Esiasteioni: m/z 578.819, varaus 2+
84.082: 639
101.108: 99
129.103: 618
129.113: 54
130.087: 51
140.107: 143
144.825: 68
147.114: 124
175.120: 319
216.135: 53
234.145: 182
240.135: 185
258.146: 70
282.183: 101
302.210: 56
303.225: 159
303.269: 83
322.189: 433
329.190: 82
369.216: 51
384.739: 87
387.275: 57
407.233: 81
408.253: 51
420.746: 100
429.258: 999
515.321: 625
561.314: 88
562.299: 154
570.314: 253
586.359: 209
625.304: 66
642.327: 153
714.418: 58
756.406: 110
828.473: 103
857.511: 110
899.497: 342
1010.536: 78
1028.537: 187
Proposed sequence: KEANQAPK[+56.0262]SK
Reliability: fairly high, 90%
Competing matches: none in contention
Elemental formula: C49H85N15O17
Calculated monoisotopic mass: 1155.6248 Da
Matched intensity: 55%
Backbone bonds with an ion: 8 of 9
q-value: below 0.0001
Species: Homo sapiens
Measured neutral mass: 1155.623 Da
What each peak is: 84.082 = imm. K-NH3; 101.108 = a1; 129.103 = y1-H2O; 130.087 = y1-NH3; 147.114 = y1; 216.135 = y2-H2O; 234.145 = y2; 240.135 = b2-H2O; 258.146 = b2; 369.216 = int. PK[+56.0262]S; 515.321 = y4; 570.314 = parent-NH3++; 586.359 = y5; 625.304 = b6-NH3; 642.327 = b6; 714.418 = y6; 828.473 = y7; 899.497 = y8; 1010.536 = b9; 1028.537 = y9

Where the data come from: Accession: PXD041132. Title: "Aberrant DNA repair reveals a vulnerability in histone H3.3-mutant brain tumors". The sample was obtained from Homo sapiens. Sample details: strain: U2OS; material: cells (histone gel bands from total extract). Peptides were produced with trypsin as the protease. Fragmentation by HCD; spectra measured on Q Exactive HF.